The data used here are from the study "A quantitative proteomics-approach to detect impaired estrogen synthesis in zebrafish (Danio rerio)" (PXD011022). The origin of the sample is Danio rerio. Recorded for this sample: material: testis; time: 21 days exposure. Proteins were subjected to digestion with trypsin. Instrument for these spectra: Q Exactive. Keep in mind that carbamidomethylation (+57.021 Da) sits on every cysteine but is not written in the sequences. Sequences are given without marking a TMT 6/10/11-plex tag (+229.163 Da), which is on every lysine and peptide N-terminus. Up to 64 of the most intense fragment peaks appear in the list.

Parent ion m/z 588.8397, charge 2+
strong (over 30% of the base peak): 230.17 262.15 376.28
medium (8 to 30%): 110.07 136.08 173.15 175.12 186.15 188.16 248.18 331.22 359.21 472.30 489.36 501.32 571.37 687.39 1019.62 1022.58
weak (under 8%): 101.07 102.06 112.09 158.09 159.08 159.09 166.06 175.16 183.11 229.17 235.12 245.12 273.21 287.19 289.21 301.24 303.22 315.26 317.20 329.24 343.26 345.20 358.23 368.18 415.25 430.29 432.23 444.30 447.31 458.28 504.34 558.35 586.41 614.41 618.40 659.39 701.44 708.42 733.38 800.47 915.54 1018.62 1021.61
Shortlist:
1) TIGISVDSR (almost certain, 99%)
PTMs: only the fixed ones
Mass error: -5.5 ppm
Matched intensity: 41%
From protein: Large ribosomal subunit protein eL13 (rpl13, Q90Z10)
Observed mass: 1175.665 Da
Residues whose order the peaks leave open: V6-D7
Matched peaks:
- imm R-NH3, 112.09
- y1-NH3, 158.09
- y1, 175.12
- intact tag, 230.17
- y2-NH3, 245.12
- y2, 262.15
- a1, 303.22
- b1, 331.22
- b2, 444.30
- b3, 501.32
- a4, 586.41
- b4, 614.41
- b5, 701.44
- y7, 733.38
- b7, 915.54